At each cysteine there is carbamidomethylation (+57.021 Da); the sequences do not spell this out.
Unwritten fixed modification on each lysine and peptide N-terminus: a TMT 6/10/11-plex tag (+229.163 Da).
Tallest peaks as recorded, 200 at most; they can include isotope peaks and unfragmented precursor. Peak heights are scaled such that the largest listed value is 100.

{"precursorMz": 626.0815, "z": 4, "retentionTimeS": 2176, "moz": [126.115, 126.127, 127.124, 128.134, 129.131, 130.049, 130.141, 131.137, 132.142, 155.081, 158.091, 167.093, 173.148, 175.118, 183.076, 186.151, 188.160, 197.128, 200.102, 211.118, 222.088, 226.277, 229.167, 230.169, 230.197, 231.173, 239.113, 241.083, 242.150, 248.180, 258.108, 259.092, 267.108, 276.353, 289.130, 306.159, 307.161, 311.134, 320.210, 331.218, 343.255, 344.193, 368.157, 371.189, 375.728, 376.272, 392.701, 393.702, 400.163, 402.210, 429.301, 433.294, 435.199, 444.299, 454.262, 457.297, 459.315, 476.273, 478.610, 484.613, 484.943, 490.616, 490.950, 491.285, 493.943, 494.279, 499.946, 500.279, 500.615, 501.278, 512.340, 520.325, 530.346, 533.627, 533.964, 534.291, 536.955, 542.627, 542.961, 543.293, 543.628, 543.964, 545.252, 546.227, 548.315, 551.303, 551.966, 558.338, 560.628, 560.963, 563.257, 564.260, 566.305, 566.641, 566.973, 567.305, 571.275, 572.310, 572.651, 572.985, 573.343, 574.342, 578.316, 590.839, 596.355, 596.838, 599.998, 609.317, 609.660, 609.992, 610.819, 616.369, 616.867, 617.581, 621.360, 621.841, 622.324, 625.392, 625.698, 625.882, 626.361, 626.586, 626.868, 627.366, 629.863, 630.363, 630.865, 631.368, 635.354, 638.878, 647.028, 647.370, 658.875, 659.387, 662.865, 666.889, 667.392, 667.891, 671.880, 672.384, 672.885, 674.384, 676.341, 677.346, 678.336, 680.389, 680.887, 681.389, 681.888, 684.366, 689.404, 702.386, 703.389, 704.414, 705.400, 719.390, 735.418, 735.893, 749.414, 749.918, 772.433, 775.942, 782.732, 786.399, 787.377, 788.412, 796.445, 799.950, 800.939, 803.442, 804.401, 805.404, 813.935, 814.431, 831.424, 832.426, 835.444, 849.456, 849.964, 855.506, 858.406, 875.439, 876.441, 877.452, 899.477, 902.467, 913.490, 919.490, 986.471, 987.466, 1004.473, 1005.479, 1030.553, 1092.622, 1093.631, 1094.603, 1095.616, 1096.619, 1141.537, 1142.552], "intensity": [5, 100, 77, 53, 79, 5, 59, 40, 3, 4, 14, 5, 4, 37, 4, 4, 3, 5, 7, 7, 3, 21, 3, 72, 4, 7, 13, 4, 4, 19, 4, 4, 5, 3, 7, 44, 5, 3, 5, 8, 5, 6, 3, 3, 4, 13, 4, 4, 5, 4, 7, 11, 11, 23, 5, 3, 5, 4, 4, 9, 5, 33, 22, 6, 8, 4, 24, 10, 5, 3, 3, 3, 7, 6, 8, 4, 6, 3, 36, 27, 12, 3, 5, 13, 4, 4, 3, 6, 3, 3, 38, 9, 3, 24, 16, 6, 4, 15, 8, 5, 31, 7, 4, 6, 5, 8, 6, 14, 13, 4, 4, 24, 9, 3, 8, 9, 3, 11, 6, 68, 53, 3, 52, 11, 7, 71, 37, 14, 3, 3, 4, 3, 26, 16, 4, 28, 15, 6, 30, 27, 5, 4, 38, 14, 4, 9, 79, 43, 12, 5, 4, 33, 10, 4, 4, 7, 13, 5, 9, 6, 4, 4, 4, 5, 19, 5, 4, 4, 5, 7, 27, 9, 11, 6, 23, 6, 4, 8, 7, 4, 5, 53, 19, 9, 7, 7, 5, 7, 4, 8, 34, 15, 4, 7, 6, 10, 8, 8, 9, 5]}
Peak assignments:
tag reporter 126.127
tag reporter 129.131
b8(2+) 680.887
tag reporter 127.124
tag ion 230.169
b7(2+) 630.363
tag reporter 130.141
y7 875.439
tag reporter 128.134
y2 306.159
b8(2+) iso1 681.389
tag reporter 131.137
y4 563.257
y5 676.341
y1 175.118
b7(2+) iso1 630.865
b10(3+) 542.961
y8 1004.473
b4 702.386
b3 573.343
b8-18(2+) 671.880
y6 804.401
b8-18(2+) iso1 672.384
b10(3+) iso1 543.293
b9(3+) 499.946
b11(3+) 566.641
b5 831.424
b2 444.299
y7 iso1 876.441
y6-17 787.377
internal EAKT 659.387
b11(3+) iso1 566.973
y8 iso1 1005.479
y1-17 158.091
b12(3+) 609.317
b7(2+) iso2 631.368
y5 iso1 677.346
y4-17 546.227
internal TH 239.113
b10(3+) iso2 543.628
b8(2+) iso2 681.888
b10(2+) 813.935
y3 435.199
b4 iso1 703.389
b9(3+) iso1 500.279
y6 iso1 805.404
b7-17(2+) 621.841
b9(2+) 749.414
y7 iso2 877.452
y4 iso1 564.260
y9 1141.537
b11(2+) 849.456
b1 331.218
b7-18(2+) 621.360
y8-17 987.466
tag ion iso1 231.173
internal AK 429.301
internal AQ 200.102
internal AKT 530.346
b6 902.467
y2-17 289.130
internal TH-28 211.118
b3 iso1 574.342
b11(2+) iso1 849.964
b11(3+) iso2 567.305
b9(2+) iso1 749.918
b10(2+) iso1 814.431
b5 iso1 832.426
y2 iso1 307.161
y7-17 858.406
b8-18(2+) iso2 672.885
internal HE 267.108
y4-18 545.252
tag reporter 126.115
y6-18 786.399
b9(3+) iso2 500.615
b4-18 684.366
b12(2+) 913.490
y6-18(2+) 393.702
y8-18 986.471
internal QE 258.108
b13(3+) 647.028
internal EE-18 241.083
internal QI 242.150
internal EE 259.092
y9(2+) 571.275
tag reporter iso1 132.142
b10(3+) iso3 543.964
internal IQE 371.189
internal AKT-18 512.340
internal THE 368.157
Likeliest peptide: TLEEEAKTHEAQIQEMR
Estimated probability: 0.99
Theoretical neutral mass: 2500.2997 Da; Bond coverage: 16 of 16; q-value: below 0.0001; Neutral mass: 2500.297 Da

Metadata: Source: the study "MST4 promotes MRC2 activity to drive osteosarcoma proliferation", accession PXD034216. Origin (species): Homo sapiens. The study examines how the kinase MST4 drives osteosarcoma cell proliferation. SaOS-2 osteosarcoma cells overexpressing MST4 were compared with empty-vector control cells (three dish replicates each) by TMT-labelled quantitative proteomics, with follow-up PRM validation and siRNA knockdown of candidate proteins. Sample details: strain: SaOS-2; material: osteosarcoma cells; tmt mix: MST4 overexpression and empty vector control, three replicates each. The peptides result from digestion with trypsin. Recorded with HCD fragmentation (instrument: Orbitrap Fusion).